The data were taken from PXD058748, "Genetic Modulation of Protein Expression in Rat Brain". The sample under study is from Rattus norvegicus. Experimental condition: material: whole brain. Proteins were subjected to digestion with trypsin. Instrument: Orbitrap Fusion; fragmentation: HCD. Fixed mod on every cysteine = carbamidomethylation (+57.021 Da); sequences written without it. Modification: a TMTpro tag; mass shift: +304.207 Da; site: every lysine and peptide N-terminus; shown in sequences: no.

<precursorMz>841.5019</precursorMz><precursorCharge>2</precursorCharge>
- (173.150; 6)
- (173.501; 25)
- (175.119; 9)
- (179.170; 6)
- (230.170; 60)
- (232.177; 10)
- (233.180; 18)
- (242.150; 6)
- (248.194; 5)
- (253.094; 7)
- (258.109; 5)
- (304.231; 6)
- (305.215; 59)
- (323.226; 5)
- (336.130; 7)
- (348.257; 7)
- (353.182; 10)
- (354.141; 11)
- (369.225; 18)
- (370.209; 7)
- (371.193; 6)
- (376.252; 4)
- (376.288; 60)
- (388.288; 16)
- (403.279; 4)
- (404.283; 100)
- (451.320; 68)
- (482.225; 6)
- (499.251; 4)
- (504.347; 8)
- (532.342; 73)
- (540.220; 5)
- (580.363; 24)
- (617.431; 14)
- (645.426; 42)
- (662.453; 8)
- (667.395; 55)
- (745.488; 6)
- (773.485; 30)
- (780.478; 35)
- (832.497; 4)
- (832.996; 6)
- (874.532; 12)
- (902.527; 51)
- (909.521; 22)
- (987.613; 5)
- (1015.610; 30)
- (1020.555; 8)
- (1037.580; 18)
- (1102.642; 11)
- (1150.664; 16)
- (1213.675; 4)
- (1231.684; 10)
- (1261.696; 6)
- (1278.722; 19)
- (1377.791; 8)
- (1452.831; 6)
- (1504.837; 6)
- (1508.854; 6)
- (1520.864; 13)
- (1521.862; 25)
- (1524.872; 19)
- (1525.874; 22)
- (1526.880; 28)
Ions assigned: 451.320 is y(1) +K | 580.363 is y(2) +E | 667.395 is y(3) +S | 780.478 is y(4) +L | 909.521 is y(5) +E | 1037.580 is y(6) +Q | 1150.664 is y(7) +L | 1278.722 is y(8) +Q | 404.283 is b(1) +V | 532.342 is b(2) +Q | 645.426 is b(3) +L | 773.485 is b(4) +Q | 902.527 is b(5) +E | 1015.610 is b(6) +L | 1102.642 is b(7) +S | 1231.684 is b(8) +E | 1020.555 is y(6)-NH3 | 1261.696 is y(8)-NH3 | 1213.675 is b(8)-H2O | 376.288 is a(1) | 504.347 is a(2) | 617.431 is a(3) | 745.488 is a(4) | 874.532 is a(5) | 987.613 is a(6) | 832.497 is precursor-H2O(2+) | 832.996 is precursor-NH3(2+) | 242.150 is internal-QL | 258.109 is internal-QE | 353.182 is internal-LQE-H2O | 370.209 is internal-QLQ | 371.193 is internal-LQE | 499.251 is internal-QLQE | 305.215 is cleaved tag
Possible identities: {"VQLQELSEK": "near certain, 99%"}
Modified residues: only the fixed ones | Precursor mass error: -0.9 ppm | Precursor neutral mass: 1680.989 Da | Residues whose order the peaks leave open: none